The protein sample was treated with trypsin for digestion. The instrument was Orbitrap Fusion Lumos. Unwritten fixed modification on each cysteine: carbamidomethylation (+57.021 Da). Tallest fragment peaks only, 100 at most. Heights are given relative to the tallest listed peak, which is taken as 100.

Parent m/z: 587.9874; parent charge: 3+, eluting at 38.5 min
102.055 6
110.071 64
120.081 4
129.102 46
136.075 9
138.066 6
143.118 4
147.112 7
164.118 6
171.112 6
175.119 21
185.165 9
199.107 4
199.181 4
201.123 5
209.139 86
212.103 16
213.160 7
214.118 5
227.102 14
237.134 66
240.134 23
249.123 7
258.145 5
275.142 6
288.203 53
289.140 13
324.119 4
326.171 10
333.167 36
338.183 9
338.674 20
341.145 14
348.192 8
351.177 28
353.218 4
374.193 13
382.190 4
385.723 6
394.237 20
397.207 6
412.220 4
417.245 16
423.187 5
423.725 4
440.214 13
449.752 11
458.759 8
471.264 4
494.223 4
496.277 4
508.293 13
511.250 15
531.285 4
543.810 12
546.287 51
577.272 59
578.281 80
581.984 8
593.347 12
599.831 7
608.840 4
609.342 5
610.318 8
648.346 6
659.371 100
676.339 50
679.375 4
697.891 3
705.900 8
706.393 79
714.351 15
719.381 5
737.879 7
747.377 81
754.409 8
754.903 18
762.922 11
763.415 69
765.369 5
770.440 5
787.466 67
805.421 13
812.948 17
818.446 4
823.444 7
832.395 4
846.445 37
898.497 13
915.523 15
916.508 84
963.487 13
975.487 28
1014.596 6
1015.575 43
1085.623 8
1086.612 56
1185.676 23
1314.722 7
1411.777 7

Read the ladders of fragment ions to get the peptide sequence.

At charge 3+, a precursor m/z of 587.9874 gives a neutral mass of 1760.940 Da.

The y ions, taken from the C-terminus, build up from water plus a proton (19.018):
y1 175.119: +156.101 = R
y2 288.203: +113.084 = L/I
y3 417.245: +129.042 = E
y4 546.287: +129.042 = E
y5 659.371: +113.084 = L/I
y6 787.466: +128.095 = K
y7 916.508: +129.042 = tentatively E
y8 1015.575: +99.067 = V
y9 1086.612: +71.037 = A
y10 1185.676: +99.064 = V
y11 1314.722: +129.046 = E
y12 1411.777: +97.055 = P
Difference between MH+ and the last y ion: 350.17 = an unread stretch

b ladder as read from the N-terminus, with a proton (1.007) as the base:
b2 237.134: +236.127 = perhaps H + V (order unknown)
b3 351.177: +114.043 = N
b5 577.272: +226.095 = perhaps E + P (order unknown)
b6 676.339: +99.067 = V
b7 747.377: +71.038 = A
b8 846.445: +99.068 = V
b9 975.487: +129.042 = tentatively E

These steps get as far as {236.127}NPEVAV{129.042}KLEELR, leaving the gaps open. Leu and Ile weigh the same, so both are written L.

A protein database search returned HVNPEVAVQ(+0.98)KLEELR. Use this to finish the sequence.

236.127: HV, 236.127 by calculation
129.042: Q(+0.98), 129.043 by calculation
The peptide's calculated mass is 1760.942 Da.

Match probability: 99%
Ion assignments: 102.06 E immonium | 110.07 H immonium | 143.12 internal VA-28 | 171.11 internal VA | 175.12 y1 | 199.11 internal PE-28 | 209.14 a2 | 212.10 internal NP | 214.12 internal VN | 227.10 internal PE | 237.13 b2 | 258.15 internal Q(+0.98)K | 288.20 y2 | 289.14 b5^2+ | 326.17 internal PEV | 333.17 b3-18 | 338.67 b6^2+ | 341.15 internal NPE | 351.18 b3 | 374.19 b7^2+ | 385.72 y6-17^2+ | 394.24 y6^2+ | 397.21 internal PEVA | 417.25 y3 | 423.73 b8^2+ | 440.21 internal VNPE | 449.75 y7-18^2+ | 458.76 y7^2+ | 471.26 y12^3+ | 496.28 internal PEVAV | 508.29 y8^2+ | 543.81 y9^2+ | 546.29 y4 | 577.27 b5 | 581.98 parent-18^3+ | 593.35 y10^2+ | 599.83 b11-18^2+ | 608.84 b11^2+ | 609.34 b11^2+ isotope | 648.35 a6 | 659.37 y5 | 676.34 b6 | 706.39 y12^2+ | 719.38 a7 | 737.88 b13^2+ | 747.38 b7 | 754.41 y13-18^2+ | 754.90 y13-17^2+ | 763.42 y13^2+ | 770.44 y6-17 | 787.47 y6 | 812.95 y14^2+ | 818.45 a8 | 846.45 b8 | 898.50 y7-18 | 916.51 y7 | 975.49 b9 | 1015.58 y8 | 1086.61 y9 | 1185.68 y10 | 1314.72 y11 | 1411.78 y12